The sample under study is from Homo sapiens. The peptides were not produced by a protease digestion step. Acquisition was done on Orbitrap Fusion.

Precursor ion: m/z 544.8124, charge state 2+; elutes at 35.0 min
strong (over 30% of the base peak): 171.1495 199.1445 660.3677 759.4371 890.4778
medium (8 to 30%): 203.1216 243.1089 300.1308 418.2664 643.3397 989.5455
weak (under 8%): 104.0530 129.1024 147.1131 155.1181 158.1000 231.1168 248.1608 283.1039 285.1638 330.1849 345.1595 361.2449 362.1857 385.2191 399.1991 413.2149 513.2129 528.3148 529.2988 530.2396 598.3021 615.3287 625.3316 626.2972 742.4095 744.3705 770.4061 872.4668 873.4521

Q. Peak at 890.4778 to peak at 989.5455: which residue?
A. For a gap of 99.0677, the match is valine (V), with residue mass 99.0684.

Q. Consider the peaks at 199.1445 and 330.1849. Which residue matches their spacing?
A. Gap of 131.0404 observed, consistent with residue mass 131.0405 for methionine (M).

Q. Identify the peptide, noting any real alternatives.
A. VVMVNQGLTK (confidence 0.99)

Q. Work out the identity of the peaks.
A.
104.0530  M immonium
129.1024  y1-H2O
147.1131  y1
171.1495  a2
199.1445  b2
203.1216  int VM-CO
231.1168  int VM
243.1089  int NQ
248.1608  y2
300.1308  int NQG
330.1849  b3
345.1595  int MVN
361.2449  y3
399.1991  int VNQG
413.2149  int NQGL
418.2664  y4
528.3148  y5-H2O
529.2988  y5-NH3
643.3397  y6-NH3
660.3677  y6
742.4095  y7-NH3
759.4371  y7
872.4668  y8-H2O
873.4521  y8-NH3
890.4778  y8
989.5455  y9